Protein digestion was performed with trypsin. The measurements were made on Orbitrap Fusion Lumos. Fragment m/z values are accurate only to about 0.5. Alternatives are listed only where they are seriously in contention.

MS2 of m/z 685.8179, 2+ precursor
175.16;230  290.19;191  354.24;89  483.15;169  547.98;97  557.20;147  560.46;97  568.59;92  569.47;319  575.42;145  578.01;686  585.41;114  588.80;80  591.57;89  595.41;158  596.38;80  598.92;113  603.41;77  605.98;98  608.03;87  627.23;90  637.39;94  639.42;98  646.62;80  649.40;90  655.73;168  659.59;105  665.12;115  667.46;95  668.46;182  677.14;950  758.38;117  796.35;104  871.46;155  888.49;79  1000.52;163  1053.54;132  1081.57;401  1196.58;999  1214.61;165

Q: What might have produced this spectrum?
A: SEHELAEREDR [99%]

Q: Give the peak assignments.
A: 1196.58 (b_10), 677.14 (precursor-H2O 2+), 578.01 (y_9 2+), 1081.57 (b_9), 175.16 (y_1), 290.19 (y_2), 483.15 (b_4), 1000.52 (y_8-NH3), 871.46 (y_7-NH3), 575.42 (y_4), 1053.54 (a_9), 758.38 (y_6-NH3), 598.92 (b_10 2+), 796.35 (b_7), 667.46 (b_6), 649.40 (b_6-H2O), 354.24 (b_3), 888.49 (y_7)